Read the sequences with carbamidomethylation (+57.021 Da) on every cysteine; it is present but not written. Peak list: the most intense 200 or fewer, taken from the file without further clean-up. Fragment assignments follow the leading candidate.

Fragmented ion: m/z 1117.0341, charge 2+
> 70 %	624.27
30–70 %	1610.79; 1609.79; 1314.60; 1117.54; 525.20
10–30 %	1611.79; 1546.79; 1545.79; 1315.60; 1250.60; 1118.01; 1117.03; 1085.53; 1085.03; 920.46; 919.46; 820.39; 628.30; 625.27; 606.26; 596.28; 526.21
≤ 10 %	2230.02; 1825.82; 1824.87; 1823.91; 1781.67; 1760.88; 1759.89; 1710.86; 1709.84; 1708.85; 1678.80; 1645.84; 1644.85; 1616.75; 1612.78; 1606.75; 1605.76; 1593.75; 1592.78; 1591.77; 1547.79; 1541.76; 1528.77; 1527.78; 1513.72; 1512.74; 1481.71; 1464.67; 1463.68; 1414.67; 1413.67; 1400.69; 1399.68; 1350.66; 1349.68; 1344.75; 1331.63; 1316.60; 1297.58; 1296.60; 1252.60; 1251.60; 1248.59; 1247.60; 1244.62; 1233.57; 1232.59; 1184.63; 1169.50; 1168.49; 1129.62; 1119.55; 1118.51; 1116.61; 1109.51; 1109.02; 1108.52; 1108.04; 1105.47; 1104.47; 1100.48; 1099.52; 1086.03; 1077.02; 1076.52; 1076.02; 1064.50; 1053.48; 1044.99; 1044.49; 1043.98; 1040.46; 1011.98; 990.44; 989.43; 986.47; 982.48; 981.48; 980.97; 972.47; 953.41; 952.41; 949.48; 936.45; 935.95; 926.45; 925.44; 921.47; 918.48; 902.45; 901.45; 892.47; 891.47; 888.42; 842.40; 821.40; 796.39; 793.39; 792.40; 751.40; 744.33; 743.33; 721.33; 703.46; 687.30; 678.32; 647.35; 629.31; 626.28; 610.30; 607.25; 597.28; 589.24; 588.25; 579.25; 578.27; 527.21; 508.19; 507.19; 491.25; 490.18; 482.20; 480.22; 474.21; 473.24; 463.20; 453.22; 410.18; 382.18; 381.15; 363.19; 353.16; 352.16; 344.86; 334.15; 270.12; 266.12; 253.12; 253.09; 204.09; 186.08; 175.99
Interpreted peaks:
363.19 → y3
491.25 → y4
628.30 → y5
743.33 → y6
842.40 → y7
989.43 → y8
1104.47 → y9
1314.60 → y11
1413.67 → y12
1512.74 → y13
1609.79 → y14
1708.85 → y15
980.97 → y17^2
410.18 → b4
525.20 → b5
624.27 → b6
721.33 → b7
820.39 → b8
919.46 → b9
1244.62 → b12
1605.76 → b15
935.95 → b17^2
1043.98 → b19^2
473.24 → y4-H2O
474.21 → y4-NH3
610.30 → y5-H2O
925.44 → y8-CH4SO
1040.46 → y9-CH4SO
1250.60 → y11-CH4SO
1296.60 → y11-H2O
1297.58 → y11-NH3
1349.68 → y12-CH4SO
1545.79 → y14-CH4SO
1591.77 → y14-H2O
796.39 → y14-H2O^2
1644.85 → y15-CH4SO
1759.89 → y16-CH4SO
507.19 → b5-H2O
606.26 → b6-H2O
901.45 → b9-H2O
1541.76 → b15-CH4SO
382.18 → a4
596.28 → a6
792.40 → a8
891.47 → a9
1085.03 → prec-CH4SO^2
1108.52 → prec-NH3^2
1117.03 → prec^2
253.09 → internal HD
266.12 → internal QH
352.16 → internal HDV
381.15 → internal QHD
480.22 → internal QHDV
482.20 → internal DHQT
687.30 → internal PLDM[+15.9949]VD
353.16 → internal HDV M+1
526.21 → b5 M+1
527.21 → b5 M+2
597.28 → a6 M+1
625.27 → b6 M+1
626.28 → b6 M+2
629.31 → y5 M+1
744.33 → y6 M+1
793.39 → a8 M+1
821.40 → b8 M+1
892.47 → a9 M+1
902.45 → b9-H2O M+1
920.46 → b9 M+1
921.47 → b9 M+2
926.45 → y8-CH4SO M+1
936.45 → b17^2 M+1
981.48 → y17^2 M+1
990.44 → y8 M+1
1044.49 → b19^2 M+1
1044.99 → b19^2 M+2
1085.53 → prec-CH4SO^2 M+1
1086.03 → prec-CH4SO^2 M+2
1105.47 → y9 M+1
1109.02 → prec-NH3^2 M+1
1109.51 → prec-NH3^2 M+2
1117.54 → prec^2 M+1
1251.60 → y11-CH4SO M+1
1252.60 → y11-CH4SO M+2
1315.60 → y11 M+1
1316.60 → y11 M+2
1414.67 → y12 M+1
1546.79 → y14-CH4SO M+1
1547.79 → y14-CH4SO M+2
1592.78 → y14-H2O M+1
1610.79 → y14 M+1
1611.79 → y14 M+2
1645.84 → y15-CH4SO M+1
1709.84 → y15 M+1
1760.88 → y16-CH4SO M+1
Suggested sequence: GSQHDVPVVPLDM[+15.9949]VDHQTDK (99%)
Mods: oxidation on M13; Elemental formula: C94H149N27O34S; Monoisotopic mass: 2232.0481 Da; Mass error: +2.5 ppm; Explained intensity: 85%; Bond coverage: 15 of 19; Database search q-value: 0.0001; Species: Mus musculus; Neutral mass: 2232.054 Da; Stretches of unproven order: G1-Q3, P10-L11, T18-D19

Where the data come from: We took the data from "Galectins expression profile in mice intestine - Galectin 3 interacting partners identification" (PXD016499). The sample comes from Mus musculus. The protein sample was treated with trypsin for digestion. Fragmented by HCD.